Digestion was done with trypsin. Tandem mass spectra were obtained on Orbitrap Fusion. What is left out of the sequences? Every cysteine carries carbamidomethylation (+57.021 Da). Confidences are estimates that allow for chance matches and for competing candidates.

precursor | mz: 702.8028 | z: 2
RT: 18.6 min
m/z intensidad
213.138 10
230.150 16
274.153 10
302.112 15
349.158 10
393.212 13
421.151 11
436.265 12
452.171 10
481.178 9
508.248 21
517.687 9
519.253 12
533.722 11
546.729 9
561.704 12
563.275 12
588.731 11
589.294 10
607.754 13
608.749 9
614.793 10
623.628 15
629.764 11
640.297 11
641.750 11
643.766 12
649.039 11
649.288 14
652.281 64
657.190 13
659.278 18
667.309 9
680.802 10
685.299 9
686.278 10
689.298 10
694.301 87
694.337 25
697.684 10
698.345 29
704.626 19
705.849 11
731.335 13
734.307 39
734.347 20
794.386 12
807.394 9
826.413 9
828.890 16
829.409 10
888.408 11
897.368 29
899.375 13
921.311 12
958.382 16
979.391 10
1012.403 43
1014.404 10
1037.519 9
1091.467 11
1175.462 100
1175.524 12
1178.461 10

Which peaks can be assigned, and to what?
y_6: 734.307
y_7 +Y: 897.368
y_8 +D: 1012.403
y_9 +Y: 1175.462
y_10^2 +K: 652.281
b_2 +TK: 230.150
b_3 +Y: 393.212
b_4 +D: 508.248
b_10^2: 629.764
y_5-18: 659.278
y_10-17^2: 643.766
prec-17^2: 694.301
int(DW): 302.112

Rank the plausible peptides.
TKYDYGNDWDK
Match probability: 99%